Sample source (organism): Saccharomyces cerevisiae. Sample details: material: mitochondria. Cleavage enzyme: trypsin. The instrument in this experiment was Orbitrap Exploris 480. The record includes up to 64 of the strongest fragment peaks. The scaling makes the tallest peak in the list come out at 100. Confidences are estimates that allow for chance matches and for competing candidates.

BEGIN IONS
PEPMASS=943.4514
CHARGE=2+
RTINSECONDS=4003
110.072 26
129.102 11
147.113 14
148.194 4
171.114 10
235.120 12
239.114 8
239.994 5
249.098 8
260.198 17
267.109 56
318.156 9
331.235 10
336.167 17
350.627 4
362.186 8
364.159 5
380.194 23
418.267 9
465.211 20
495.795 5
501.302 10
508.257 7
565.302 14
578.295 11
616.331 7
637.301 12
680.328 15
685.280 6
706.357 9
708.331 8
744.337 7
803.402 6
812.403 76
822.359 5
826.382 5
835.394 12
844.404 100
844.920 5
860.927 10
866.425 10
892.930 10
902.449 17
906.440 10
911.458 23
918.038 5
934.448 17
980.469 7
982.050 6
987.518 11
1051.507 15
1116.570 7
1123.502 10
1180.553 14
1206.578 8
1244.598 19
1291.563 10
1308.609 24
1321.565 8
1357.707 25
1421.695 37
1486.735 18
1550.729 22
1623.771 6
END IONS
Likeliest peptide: TPHEIQEANSVDM[Oxidation]SALK (0.99)
Mods: oxidation on M13
Chemical formula: C78H128N22O30S
Theoretical neutral mass: 1884.8887 Da
Mass error: -0.3 ppm
From protein: Cytochrome b-c1 complex subunit Rieske, mitochondrial (RIP1, P08067)
Taxon: Saccharomyces cerevisiae
Residues the ladder does not order: S10-V11
Annotated peaks: immonium H = 110.072 | y1-H2O = 129.102 | y1 = 147.113 | a2 = 171.114 | int. PH = 235.120 | int. HE-CO = 239.114 | int. HE-H2O = 249.098 | y2 = 260.198 | int. HE = 267.109 | b3-H2O = 318.156 | y3 = 331.235 | b3 = 336.167 | int. HEI = 380.194 | y4 = 418.267 | b4 = 465.211 | y5-CH4SO = 501.302 | y5 = 565.302 | b5 = 578.295 | y6-CH4SO = 616.331 | y6 = 680.328 | b6 = 706.357 | y15-CH4SO 2+ = 812.403 | b7 = 835.394 | y15 2+ = 844.404 | y16-CH4SO 2+ = 860.927 | y8 = 866.425 | y16 2+ = 892.930 | b8 = 906.440 | parent-CH4SO 2+ = 911.458 | parent-H2O 2+ = 934.448 | y9 = 980.469 | y10-CH4SO = 987.518 | y10 = 1051.507 | y11 = 1180.553 | b11 = 1206.578 | y12 = 1308.609 | y13-CH4SO = 1357.707 | y13 = 1421.695 | y14-CH4SO = 1486.735 | y14 = 1550.729